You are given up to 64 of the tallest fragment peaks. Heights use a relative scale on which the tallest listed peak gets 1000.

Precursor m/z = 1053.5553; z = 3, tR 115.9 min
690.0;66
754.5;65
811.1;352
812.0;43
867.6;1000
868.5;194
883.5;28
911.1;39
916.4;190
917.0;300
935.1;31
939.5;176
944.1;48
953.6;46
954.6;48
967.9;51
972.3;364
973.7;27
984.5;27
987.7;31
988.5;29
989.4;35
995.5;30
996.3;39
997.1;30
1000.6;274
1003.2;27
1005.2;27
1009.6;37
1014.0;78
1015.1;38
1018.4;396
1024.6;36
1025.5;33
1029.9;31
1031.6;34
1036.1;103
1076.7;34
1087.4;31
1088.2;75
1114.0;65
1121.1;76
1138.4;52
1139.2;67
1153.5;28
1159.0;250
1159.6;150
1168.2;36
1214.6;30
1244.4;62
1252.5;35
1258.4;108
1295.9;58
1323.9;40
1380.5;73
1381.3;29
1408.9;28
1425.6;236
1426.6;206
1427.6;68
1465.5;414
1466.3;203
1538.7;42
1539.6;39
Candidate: (+304.21)-REEFVQWVELLPDTQTPSWLGLPN
ID confidence: firm
Lower-ranked matches: none close
Calculated monoisotopic mass: 3157.6409 Da
Error: +1.0 ppm
Cleavages seen: 9 of 23
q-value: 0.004
Taxon: Homo sapiens
Observed mass: 3157.644 Da
Peptide ends: one end was not made by the enzyme
Order taken from the database: R1-L10, T14-Q15, P17-W19, G21-L22, P23-N24
Fragment matches:
b11(2+): 867.6
b22(2+): 1465.5
b10(2+): 811.1
y13: 1425.6
y13+i: 1426.6
b12(2+): 916.4
b15(2+): 1088.2
b20(2+): 1380.5
y14: 1538.7
b19(2+): 1323.9
y14+i: 1539.6
y8: 883.5
b13(2+): 973.7
y9: 984.5

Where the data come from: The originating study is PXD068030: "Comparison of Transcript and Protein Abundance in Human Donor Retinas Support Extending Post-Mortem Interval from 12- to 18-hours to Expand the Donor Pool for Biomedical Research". The sample analysed here came from Homo sapiens. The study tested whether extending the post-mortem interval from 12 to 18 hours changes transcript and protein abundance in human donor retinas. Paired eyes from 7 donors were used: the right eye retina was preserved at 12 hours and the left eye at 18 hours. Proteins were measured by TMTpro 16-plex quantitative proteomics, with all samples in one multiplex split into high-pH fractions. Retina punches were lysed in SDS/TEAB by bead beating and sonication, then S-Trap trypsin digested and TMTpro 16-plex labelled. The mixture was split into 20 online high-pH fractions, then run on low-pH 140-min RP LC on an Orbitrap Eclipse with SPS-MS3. Recorded for this sample: material: retina (macular punch inferior to fovea); mixed in multiplex: post-mortem interval 12 h and 18 h, 7 donors; fraction: high pH fraction 30% acetonitrile. Protease used: trypsin. The instrument in this experiment was Orbitrap Eclipse; ions were fragmented by CID. Fragment masses are of low resolution, good to about 0.5 m/z.